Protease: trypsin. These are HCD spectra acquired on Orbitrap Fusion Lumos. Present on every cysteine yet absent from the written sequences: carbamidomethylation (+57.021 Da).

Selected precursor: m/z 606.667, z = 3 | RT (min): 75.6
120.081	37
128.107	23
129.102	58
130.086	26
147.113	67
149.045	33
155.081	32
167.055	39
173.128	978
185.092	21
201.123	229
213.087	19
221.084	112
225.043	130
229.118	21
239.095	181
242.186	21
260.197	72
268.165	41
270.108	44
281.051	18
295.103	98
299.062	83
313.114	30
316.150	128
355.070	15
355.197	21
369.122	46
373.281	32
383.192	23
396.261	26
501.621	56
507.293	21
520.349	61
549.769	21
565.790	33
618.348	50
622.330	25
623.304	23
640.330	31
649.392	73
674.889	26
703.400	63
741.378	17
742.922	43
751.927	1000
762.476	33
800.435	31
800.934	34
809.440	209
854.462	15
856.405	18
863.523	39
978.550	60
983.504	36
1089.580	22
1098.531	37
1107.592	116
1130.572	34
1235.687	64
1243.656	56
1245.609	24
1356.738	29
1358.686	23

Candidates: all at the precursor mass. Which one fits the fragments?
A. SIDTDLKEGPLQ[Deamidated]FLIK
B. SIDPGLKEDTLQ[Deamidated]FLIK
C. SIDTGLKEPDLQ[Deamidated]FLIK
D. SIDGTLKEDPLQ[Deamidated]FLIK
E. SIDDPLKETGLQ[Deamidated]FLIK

Option: B; peptide: SIDPGLKEDTLQ[Deamidated]FLIK.

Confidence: secure, 99%
Assigned peaks: 147.113 -> y1 +K | 260.197 -> y2 +I | 373.281 -> y3 +L | 520.349 -> y4 +F | 649.392 -> y5 +Q[Deamidated] | 762.476 -> y6 +L | 863.523 -> y7 +T | 978.550 -> y8 +D | 1107.592 -> y9 +E | 1235.687 -> y10 +K | 618.348 -> y10²⁺ | 674.889 -> y11²⁺ +L | 703.400 -> y12²⁺ +G | 751.927 -> y13²⁺ +P | 501.621 -> y13³⁺ | 809.440 -> y14²⁺ +D | 201.123 -> b2 +SI | 316.150 -> b3 +D | 129.102 -> y1-H2O | 130.086 -> y1-NH3 | 242.186 -> y2-H2O | 1089.580 -> y9-H2O | 742.922 -> y13-H2O²⁺ | 800.435 -> y14-H2O²⁺ | 800.934 -> y14-NH3²⁺ | 173.128 -> a2 | 155.081 -> internal-PG | 185.092 -> internal-DP-CO | 213.087 -> internal-DP | 229.118 -> internal-ID | 268.165 -> internal-PGL | 270.108 -> internal-DPG | 383.192 -> internal-IDPG | 396.261 -> internal-PGLK | 640.330 -> internal-PGLKED | 120.081 -> F immonium